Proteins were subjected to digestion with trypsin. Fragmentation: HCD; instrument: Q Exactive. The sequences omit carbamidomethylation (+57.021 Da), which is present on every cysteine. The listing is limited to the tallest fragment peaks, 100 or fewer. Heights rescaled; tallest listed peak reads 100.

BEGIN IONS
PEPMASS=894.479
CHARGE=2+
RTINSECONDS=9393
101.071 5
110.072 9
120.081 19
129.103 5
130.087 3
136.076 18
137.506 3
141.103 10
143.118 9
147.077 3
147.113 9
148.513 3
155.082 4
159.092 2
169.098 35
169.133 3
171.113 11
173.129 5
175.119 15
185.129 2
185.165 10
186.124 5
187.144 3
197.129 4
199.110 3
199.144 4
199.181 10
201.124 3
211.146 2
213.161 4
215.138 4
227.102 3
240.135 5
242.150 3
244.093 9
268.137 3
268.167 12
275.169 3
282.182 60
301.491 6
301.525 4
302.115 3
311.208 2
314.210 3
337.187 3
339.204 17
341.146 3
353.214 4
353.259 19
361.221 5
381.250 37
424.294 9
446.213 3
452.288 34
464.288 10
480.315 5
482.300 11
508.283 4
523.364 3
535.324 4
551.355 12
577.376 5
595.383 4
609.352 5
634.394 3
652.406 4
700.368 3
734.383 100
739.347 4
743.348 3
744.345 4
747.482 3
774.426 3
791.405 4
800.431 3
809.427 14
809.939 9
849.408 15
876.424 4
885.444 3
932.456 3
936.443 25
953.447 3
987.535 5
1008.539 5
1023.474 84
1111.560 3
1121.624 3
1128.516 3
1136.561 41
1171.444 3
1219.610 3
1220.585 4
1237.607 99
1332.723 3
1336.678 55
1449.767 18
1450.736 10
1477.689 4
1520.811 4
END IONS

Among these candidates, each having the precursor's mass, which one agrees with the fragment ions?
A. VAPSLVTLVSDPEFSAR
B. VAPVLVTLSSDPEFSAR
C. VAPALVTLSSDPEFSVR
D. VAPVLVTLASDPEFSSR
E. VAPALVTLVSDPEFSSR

Option C.

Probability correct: 99%
Peak assignments:
175.119 y1
361.221 y3
508.283 y4
734.383 y6
849.408 y7
936.443 y8
1023.474 y9
1136.561 y10
1237.607 y11
1336.678 y12
1449.767 y13
1520.811 y14
809.427 y15²⁺
171.113 b2
268.167 b3
339.204 b4
452.288 b5
551.355 b6
652.406 b7
1219.610 y11-H2O
1220.585 y11-NH3
800.431 y15-H2O²⁺
634.394 b7-H2O
747.482 b8-H2O
143.118 a2
311.208 a4
424.294 a5
523.364 a6
141.103 int(AP-CO)
169.098 int(AP)
173.129 int(VT-CO)
185.129 int(AL)
185.165 int(LV-CO)
187.144 int(TL-CO)
197.129 int(TL-H2O)
199.110 int(PE-CO)
201.124 int(VT)
213.161 int(LV)
215.138 int(TL)
227.102 int(PE)
240.135 int(APA)
282.182 int(PAL)
314.210 int(LVT)
381.250 int(PALV)
482.300 int(PALVT)
595.383 int(PALVTL)
120.081 Imm-F